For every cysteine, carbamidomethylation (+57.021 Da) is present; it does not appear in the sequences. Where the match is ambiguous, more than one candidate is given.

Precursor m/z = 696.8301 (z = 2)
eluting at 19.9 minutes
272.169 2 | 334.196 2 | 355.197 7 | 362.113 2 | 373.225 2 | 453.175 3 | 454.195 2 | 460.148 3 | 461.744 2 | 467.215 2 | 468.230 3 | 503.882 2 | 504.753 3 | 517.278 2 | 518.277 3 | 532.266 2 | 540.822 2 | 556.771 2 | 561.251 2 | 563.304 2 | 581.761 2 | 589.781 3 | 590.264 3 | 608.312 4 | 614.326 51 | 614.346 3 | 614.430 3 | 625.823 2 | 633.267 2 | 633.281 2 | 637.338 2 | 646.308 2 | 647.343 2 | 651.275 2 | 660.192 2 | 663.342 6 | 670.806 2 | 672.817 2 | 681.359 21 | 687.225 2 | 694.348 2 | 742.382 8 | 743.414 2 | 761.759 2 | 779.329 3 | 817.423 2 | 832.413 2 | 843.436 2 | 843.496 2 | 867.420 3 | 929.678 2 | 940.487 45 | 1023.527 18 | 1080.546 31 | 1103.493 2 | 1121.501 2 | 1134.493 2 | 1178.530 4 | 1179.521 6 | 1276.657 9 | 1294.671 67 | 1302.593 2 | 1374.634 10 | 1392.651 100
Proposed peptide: TLGT(+79.97)PTQPGSTPR
Probability correct: 99%
Chemical formula: C55H94N17O23P | Calculated monoisotopic mass: 1391.6446 Da | Precursor error: +0.7 ppm | Backbone bonds with an ion: 10 of 12 | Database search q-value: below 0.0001 | From protein: Nucleoporin NUP35 (NUP35, Q8NFH5) | Taxon: Homo sapiens | Observed mass: 1391.646 Da | Order taken from the database: G9-S10, P12-R13
Matched peaks:
  272.169 y2 +PR
  373.225 y3 +T
  517.278 y5 +GS
  614.326 y6 +P
  742.382 y7 +Q
  843.436 y8 +T
  940.487 y9 +P
  561.251 y10^2 +T(+79.97)
  1178.530 y11 +G
  646.308 y12^2 +L
  453.175 b4
  651.275 b6 +PT
  779.329 b7 +Q
  1121.501 b11
  461.744 y9-H2O^2
  1080.546 y11-H3PO4
  355.197 b4-H3PO4
  633.267 b6-H2O
  681.359 b7-H3PO4
  1023.527 b11-H3PO4
  1103.493 b11-H2O
  1392.651 precursor

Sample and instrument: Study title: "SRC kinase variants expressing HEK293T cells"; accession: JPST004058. The sample is from Homo sapiens. Experimental condition: strain: HEK293T; material: cell lysate; extract: TiO2 phosphopeptide enrichment. The proteins were cleaved with trypsin.